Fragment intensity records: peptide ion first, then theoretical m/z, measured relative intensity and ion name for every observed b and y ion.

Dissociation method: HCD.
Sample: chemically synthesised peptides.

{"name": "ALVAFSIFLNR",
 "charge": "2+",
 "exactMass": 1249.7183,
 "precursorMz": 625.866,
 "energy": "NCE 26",
 "msms": {"175.119": [70, "y1"],"185.128": [690, "b2"],"284.197": [640, "b3"],"289.162": [120, "y2"],"355.234": [330, "b4"],"402.246": [140, "y3"],"448.753": [80, "y7^2+"],"502.302": [100, "b5"],"533.806": [140, "y9^2+"],"549.314": [440, "y4"],"589.334": [70, "b6"],"590.348": [30, "y10^2+"],"662.398": [290, "y5"],"702.419": [20, "b7"],"749.430": [720, "y6"],"849.487": [20, "b8"],"896.499": [930, "y7"],"967.536": [1000, "y8"],"1066.604": [400, "y9"]}}

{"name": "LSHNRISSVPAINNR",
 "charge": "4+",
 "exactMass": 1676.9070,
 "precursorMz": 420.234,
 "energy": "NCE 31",
 "msms": {"175.119": [390, "y1"],"201.123": [110, "b2"],"258.648": [30, "y4^2+"],"289.162": [120, "y2"],"304.667": [40, "b5^2+"],"338.182": [30, "b3"],"342.693": [110, "y6^2+"],"403.205": [1000, "y3"],"404.725": [170, "b7^2+"],"448.241": [460, "b8^2+"],"497.775": [450, "b9^2+"],"516.289": [510, "y4"],"546.301": [150, "b10^2+"],"581.820": [110, "b11^2+"],"587.326": [250, "y5"],"608.326": [60, "b5"],"684.379": [70, "y6"],"895.474": [100, "b8"],"994.543": [180, "b9"]}}

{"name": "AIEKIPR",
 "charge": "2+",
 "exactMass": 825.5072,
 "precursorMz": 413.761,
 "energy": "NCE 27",
 "msms": {"175.119": [40, "y1"],"185.128": [380, "b2"],"257.179": [50, "y4^2+"],"272.172": [250, "y2"],"314.171": [50, "b3"],"321.700": [240, "y5^2+"],"378.242": [280, "y6^2+"],"385.256": [270, "y3"],"442.266": [20, "b4"],"513.351": [450, "y4"],"555.350": [40, "b5"],"642.393": [1000, "y5"],"755.477": [20, "y6"]}}

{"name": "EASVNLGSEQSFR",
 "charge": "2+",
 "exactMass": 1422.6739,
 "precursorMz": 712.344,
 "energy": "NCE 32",
 "msms": {"175.119": [80, "y1"],"201.087": [150, "b2"],"288.119": [190, "b3"],"322.187": [50, "y2"],"387.187": [20, "b4"],"409.219": [100, "y3"],"462.233": [10, "y8^2+"],"501.230": [40, "b5"],"519.254": [20, "y9^2+"],"537.278": [130, "y4"],"614.314": [20, "b6"],"666.321": [80, "y5"],"753.353": [170, "y6"],"810.374": [1000, "y7"],"923.458": [310, "y8"],"1037.501": [550, "y9"],"1136.569": [70, "y10"],"1223.601": [70, "y11"]}}

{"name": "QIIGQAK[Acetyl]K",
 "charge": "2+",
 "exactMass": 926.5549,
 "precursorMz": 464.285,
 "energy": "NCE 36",
 "msms": {"147.113": [260, "y1"],"242.150": [360, "b2"],"317.218": [600, "y2"],"343.713": [10, "y6^2+"],"355.234": [30, "b3"],"388.255": [450, "y3"],"400.255": [30, "y7^2+"],"412.255": [20, "b4"],"516.314": [80, "y4"],"540.314": [50, "b5"],"573.336": [1000, "y5"],"686.420": [520, "y6"],"799.504": [30, "y7"]}}

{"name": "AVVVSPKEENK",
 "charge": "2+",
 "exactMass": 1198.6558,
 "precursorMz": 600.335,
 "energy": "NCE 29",
 "msms": {"147.113": [40, "y1"],"261.156": [60, "y2"],"270.181": [10, "b3"],"372.698": [70, "y6^2+"],"390.198": [20, "y3"],"456.282": [80, "b5"],"519.241": [30, "y4"],"647.336": [30, "y5"],"744.389": [1000, "y6"],"939.515": [40, "b9"],"1053.557": [10, "b10"]}}

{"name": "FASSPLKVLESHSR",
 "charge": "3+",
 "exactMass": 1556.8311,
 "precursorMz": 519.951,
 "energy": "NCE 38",
 "msms": {"175.119": [190, "y1"],"200.109": [50, "y3^2+"],"219.113": [490, "b2"],"243.625": [40, "y4^2+"],"262.151": [130, "y2"],"306.145": [60, "b3"],"364.688": [40, "y6^2+"],"399.210": [120, "y3"],"414.222": [10, "y7^2+"],"478.270": [300, "y8^2+"],"486.242": [460, "y4"],"534.812": [80, "y9^2+"],"583.338": [460, "y10^2+"],"603.314": [10, "b6"],"615.284": [520, "y5"],"626.854": [140, "y11^2+"],"670.370": [160, "y12^2+"],"705.889": [170, "y13^2+"],"728.369": [970, "y6"],"731.409": [30, "b7"],"827.437": [1000, "y7"],"830.477": [30, "b8"],"955.532": [460, "y8"],"1068.616": [130, "y9"],"1165.669": [100, "y10"]}}

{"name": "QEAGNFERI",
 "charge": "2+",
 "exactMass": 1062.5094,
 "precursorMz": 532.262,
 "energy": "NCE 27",
 "msms": {"132.102": [90, "y1"],"258.108": [270, "b2"],"288.203": [230, "y2"],"329.146": [40, "b3"],"403.711": [70, "y7^2+"],"417.246": [300, "y3"],"466.715": [420, "b8^2+"],"564.314": [620, "y4"],"678.357": [250, "y5"],"735.378": [620, "y6"],"806.416": [1000, "y7"],"935.458": [170, "y8"]}}

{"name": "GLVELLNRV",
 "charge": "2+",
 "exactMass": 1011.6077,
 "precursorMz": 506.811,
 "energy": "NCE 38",
 "msms": {"171.113": [340, "b2"],"270.181": [120, "b3"],"274.187": [50, "y2"],"388.230": [220, "y3"],"399.224": [30, "b4"],"501.314": [480, "y4"],"614.398": [710, "y5"],"743.441": [1000, "y6"],"842.509": [330, "y7"]}}

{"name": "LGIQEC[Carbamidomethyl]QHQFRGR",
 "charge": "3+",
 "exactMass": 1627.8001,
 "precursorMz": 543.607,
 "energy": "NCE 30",
 "msms": {"171.113": [110, "b2"],"175.119": [70, "y1"],"284.197": [40, "b3"],"332.188": [20, "y5^2+"],"400.717": [40, "y6^2+"],"412.255": [20, "b4"],"464.747": [50, "y7^2+"],"544.762": [260, "y8^2+"],"609.283": [570, "y9^2+"],"673.313": [1000, "y10^2+"],"729.855": [220, "y11^2+"],"758.365": [870, "y12^2+"]}}

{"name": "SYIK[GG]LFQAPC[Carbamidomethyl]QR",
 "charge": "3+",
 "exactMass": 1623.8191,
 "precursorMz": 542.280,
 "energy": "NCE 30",
 "msms": {"175.119": [50, "y1"],"251.103": [320, "b2"],"280.634": [380, "y4^2+"],"303.178": [40, "y2"],"316.153": [40, "y5^2+"],"364.187": [60, "b3"],"463.208": [90, "y3"],"560.261": [1000, "y4"],"606.325": [50, "b4"],"631.298": [510, "y5"],"687.869": [140, "y10^2+"],"719.409": [60, "b5"],"759.357": [230, "y6"],"866.477": [60, "b6"],"906.425": [170, "y7"],"1019.509": [140, "y8"]}}